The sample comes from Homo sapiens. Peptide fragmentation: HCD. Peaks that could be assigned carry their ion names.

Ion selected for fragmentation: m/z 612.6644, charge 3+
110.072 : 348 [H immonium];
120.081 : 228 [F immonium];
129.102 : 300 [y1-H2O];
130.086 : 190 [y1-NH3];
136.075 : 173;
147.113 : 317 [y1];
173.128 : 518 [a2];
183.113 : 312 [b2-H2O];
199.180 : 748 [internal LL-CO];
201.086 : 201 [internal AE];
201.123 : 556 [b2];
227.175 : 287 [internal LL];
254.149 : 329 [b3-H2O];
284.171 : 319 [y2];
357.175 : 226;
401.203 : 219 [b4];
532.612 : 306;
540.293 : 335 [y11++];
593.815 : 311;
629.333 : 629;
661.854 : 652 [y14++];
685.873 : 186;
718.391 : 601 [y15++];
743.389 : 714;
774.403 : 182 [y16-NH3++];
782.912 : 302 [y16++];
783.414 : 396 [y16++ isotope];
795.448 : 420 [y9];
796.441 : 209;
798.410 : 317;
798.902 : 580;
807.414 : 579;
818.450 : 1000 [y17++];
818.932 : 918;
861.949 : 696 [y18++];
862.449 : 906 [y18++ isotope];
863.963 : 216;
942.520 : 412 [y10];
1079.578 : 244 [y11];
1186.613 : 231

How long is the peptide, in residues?
19 amino acid residues.

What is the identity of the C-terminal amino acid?
It is lysine (K).

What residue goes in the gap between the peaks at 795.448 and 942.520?
Taking the difference yields 147.072, in agreement with phenylalanine (F), residue mass 147.068.

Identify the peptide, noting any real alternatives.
{"LSAELTAAHFGGGGGLLHK": "99%"}

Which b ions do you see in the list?
b2 and b4.